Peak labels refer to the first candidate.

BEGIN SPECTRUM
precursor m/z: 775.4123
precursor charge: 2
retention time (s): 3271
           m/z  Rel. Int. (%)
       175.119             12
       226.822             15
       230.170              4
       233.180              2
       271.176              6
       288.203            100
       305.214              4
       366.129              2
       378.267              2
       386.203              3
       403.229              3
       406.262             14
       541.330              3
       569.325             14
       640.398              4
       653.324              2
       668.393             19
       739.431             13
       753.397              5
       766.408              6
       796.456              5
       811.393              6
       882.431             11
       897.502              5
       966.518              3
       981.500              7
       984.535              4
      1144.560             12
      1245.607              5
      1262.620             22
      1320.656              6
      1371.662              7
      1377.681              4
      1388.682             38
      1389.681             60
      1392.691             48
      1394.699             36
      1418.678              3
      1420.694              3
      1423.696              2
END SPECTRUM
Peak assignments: 288.203 -> y2, 1262.620 -> b9, 668.393 -> b3, 569.325 -> b2, 406.262 -> b1, 739.431 -> b4, 175.119 -> y1, 1144.560 -> y10, 882.431 -> y8, 981.500 -> y9, 811.393 -> y7, 271.176 -> y2-NH3, 766.408 -> prec-H2O++, 897.502 -> b6, 796.456 -> b5, 640.398 -> a3, 305.214 -> cleaved tag, 984.535 -> b7, 966.518 -> b7-H2O, 403.229 -> y3, 386.203 -> y3-NH3, 541.330 -> a2, 378.267 -> a1, 366.129 -> internal SYD, 653.324 -> y5
Suggested sequence: [+304.2071]-TYVAGTSYDLR
Confidence: almost certain
Close rivals: none in contention
Mass error: -0.5 ppm; Cleavages seen: 10 of 10; Species: Bdellovibrio bacteriovorus; Order not fixed by the main ion series: none

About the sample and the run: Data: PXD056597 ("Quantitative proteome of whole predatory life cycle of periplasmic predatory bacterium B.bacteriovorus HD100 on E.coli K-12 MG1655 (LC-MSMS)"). Sample species: Bdellovibrio bacteriovorus HD100. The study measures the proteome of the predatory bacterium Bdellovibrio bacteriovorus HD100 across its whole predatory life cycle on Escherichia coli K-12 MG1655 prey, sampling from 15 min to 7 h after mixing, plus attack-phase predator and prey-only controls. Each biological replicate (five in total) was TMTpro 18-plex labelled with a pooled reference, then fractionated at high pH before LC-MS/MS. Experimental condition: strain: HD100 and K-12 MG1655; material: cell pellet; genotype: wild type; medium: Ca/HEPES buffer. Protease used: trypsin. For these measurements the instrument was Orbitrap Fusion Lumos.